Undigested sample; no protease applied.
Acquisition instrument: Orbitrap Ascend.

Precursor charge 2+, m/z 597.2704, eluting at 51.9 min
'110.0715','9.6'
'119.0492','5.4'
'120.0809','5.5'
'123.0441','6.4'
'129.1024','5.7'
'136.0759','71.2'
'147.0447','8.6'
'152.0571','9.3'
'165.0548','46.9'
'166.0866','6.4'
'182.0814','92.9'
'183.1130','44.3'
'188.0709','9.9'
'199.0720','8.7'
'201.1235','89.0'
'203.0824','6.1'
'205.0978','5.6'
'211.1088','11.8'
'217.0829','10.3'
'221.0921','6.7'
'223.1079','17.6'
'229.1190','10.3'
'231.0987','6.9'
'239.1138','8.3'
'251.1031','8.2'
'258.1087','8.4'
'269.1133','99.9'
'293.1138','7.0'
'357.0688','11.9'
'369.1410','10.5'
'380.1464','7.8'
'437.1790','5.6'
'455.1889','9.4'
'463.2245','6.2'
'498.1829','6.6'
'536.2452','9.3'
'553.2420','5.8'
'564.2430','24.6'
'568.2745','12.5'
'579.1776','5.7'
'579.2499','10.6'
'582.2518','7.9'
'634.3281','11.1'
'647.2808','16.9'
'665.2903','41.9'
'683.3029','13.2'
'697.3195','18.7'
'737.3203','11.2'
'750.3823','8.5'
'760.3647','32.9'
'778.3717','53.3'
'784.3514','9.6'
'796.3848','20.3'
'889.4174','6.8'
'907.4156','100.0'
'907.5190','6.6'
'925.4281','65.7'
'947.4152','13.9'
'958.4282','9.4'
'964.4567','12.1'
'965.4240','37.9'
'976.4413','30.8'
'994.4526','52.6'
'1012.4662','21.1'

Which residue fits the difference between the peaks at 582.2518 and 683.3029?
They sit 101.0511 apart, and that matches threonine (T) (residue mass 101.0477).

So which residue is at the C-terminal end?
Tyrosine, symbol Y.

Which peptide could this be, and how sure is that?
EVSEHTLESY 0.99

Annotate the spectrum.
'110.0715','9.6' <imm(H)>
'119.0492','5.4' <?>
'120.0809','5.5' <?>
'123.0441','6.4' <?>
'129.1024','5.7' <?>
'136.0759','71.2' <imm(Y)>
'147.0447','8.6' <?>
'152.0571','9.3' <?>
'165.0548','46.9' <?>
'166.0866','6.4' <?>
'182.0814','92.9' <y1>
'183.1130','44.3' <?>
'188.0709','9.9' <?>
'199.0720','8.7' <SE-H2O internal>
'201.1235','89.0' <a2>
'203.0824','6.1' <?>
'205.0978','5.6' <?>
'211.1088','11.8' <b2-H2O>
'217.0829','10.3' <SE internal>
'221.0921','6.7' <?>
'223.1079','17.6' <?>
'229.1190','10.3' <b2>
'231.0987','6.9' <?>
'239.1138','8.3' <HT internal>
'251.1031','8.2' <y2-H2O>
'258.1087','8.4' <?>
'269.1133','99.9' <y2>
'293.1138','7.0' <?>
'357.0688','11.9' <?>
'369.1410','10.5' <?>
'380.1464','7.8' <y3-H2O>
'437.1790','5.6' <?>
'455.1889','9.4' <SEHT internal>
'463.2245','6.2' <?>
'498.1829','6.6' <?>
'536.2452','9.3' <?>
'553.2420','5.8' <?>
'564.2430','24.6' <b5-H2O>
'568.2745','12.5' <?>
'579.1776','5.7' <?>
'579.2499','10.6' <?>
'582.2518','7.9' <b5>
'634.3281','11.1' <?>
'647.2808','16.9' <?>
'665.2903','41.9' <b6-H2O>
'683.3029','13.2' <b6>
'697.3195','18.7' <?>
'737.3203','11.2' <?>
'750.3823','8.5' <?>
'760.3647','32.9' <?>
'778.3717','53.3' <b7-H2O>
'784.3514','9.6' <?>
'796.3848','20.3' <b7>
'889.4174','6.8' <?>
'907.4156','100.0' <b8-H2O>
'907.5190','6.6' <?>
'925.4281','65.7' <b8>
'947.4152','13.9' <y8-H2O>
'958.4282','9.4' <?>
'964.4567','12.1' <?>
'965.4240','37.9' <y8>
'976.4413','30.8' <?>
'994.4526','52.6' <b9-H2O>
'1012.4662','21.1' <b9>

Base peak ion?
The ion observed at m/z 907.4156 is b8-H2O. It represents the first 8 residues (EVSEHTLE), charge 1+ after loss of water.